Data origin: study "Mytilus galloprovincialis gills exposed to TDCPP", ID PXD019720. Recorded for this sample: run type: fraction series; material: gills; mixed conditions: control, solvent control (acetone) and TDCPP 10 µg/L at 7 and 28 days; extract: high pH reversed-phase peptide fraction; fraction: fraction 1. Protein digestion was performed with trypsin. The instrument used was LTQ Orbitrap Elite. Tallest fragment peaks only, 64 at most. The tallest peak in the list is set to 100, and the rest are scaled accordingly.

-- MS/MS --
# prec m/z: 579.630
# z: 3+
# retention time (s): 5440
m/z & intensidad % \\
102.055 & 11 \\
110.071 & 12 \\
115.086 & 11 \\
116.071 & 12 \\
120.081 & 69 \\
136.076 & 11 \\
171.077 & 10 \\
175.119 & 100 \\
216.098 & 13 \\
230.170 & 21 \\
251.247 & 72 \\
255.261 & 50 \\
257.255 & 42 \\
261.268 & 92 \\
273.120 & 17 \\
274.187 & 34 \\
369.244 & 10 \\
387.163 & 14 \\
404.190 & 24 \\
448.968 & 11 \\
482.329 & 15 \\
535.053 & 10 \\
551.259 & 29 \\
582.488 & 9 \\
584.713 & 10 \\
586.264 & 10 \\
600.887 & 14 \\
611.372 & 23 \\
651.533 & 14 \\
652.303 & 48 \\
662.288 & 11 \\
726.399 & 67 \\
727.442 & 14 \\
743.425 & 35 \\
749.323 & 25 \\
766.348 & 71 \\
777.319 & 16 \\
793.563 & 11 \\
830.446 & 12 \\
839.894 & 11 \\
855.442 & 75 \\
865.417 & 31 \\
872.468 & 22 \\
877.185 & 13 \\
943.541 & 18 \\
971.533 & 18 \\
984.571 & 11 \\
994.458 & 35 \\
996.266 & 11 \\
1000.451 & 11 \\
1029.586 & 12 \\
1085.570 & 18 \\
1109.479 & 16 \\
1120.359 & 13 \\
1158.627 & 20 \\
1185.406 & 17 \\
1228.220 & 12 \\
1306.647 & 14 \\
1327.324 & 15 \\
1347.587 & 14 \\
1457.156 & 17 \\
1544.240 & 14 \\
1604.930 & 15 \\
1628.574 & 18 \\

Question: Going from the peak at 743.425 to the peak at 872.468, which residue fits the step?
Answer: The gap comes to 129.043. The residue that fits is glutamate (E), residue mass 129.043.

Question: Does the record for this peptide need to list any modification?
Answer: Yes. Mods: a TMT 6/10/11-plex tag on the N-terminus.

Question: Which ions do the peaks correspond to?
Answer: imm(E) = 102.06 | imm(F) = 120.08 | y1 = 175.12 | internal NT = 216.10 | tag ion = 230.17 | y2-NH3 = 273.12 | y3-NH3 = 387.16 | y3 = 404.19 | b2-NH3 = 482.33 | y4 = 551.26 | b3-NH3 = 611.37 | y5 = 652.30 | b4-NH3 = 726.40 | b4 = 743.43 | y6-NH3 = 749.32 | y6 = 766.35 | b5-NH3 = 855.44 | y7 = 865.42 | b5 = 872.47 | a6 = 943.54 | b6 = 971.53 | y8 = 994.46 | b7 = 1085.57 | y9 = 1109.48

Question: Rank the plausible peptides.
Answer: [TMT6plex]-RLEDEVNTFNDR (confidence 99%)

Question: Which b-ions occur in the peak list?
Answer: b4, b5, b6 and b7.

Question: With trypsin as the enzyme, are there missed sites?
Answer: 1 skipped, after R1.

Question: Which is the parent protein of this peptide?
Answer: Septin (MGAL_10B044968, A0A8B6BFN0), residues 393 to 404.